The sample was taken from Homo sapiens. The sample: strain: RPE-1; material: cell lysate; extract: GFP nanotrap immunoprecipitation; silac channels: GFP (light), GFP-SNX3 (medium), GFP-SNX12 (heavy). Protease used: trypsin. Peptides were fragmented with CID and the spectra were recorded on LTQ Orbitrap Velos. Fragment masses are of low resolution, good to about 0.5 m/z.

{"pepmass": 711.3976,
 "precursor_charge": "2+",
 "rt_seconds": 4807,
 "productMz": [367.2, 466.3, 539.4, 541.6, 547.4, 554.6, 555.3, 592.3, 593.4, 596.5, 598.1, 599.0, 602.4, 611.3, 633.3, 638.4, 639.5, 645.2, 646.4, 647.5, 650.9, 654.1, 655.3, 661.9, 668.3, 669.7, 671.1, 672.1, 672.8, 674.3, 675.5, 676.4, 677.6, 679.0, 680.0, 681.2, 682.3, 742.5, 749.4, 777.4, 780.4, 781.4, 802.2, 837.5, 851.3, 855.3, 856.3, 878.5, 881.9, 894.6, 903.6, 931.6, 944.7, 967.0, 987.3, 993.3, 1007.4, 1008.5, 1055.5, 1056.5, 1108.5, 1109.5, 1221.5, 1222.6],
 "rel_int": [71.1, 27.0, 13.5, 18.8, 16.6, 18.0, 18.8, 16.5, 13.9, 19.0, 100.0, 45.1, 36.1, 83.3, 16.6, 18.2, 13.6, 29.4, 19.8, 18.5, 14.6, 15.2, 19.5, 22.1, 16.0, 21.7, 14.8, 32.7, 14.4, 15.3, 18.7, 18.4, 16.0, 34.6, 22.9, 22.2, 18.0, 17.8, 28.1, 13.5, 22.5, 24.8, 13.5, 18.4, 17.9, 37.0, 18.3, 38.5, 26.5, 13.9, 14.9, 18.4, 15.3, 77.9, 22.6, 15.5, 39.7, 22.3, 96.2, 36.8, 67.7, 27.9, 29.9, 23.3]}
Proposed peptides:
1. TVITEEFK[Label:13C(6)15N(2)]VPDK[Label:13C(6)15N(2)] 0.99
Organism: Homo sapiens
Peak annotations: 367.2 y3; 466.3 y4; 602.4 y5; 611.3 y10(2+); 655.3 b6-18; 749.4 y6; 802.2 b7-18; 878.5 y7; 1007.4 y8; 1008.5 y8 isotope; 1055.5 b9; 1056.5 b9 isotope; 1108.5 y9; 1109.5 y9 isotope; 1221.5 y10; 1222.6 y10 isotope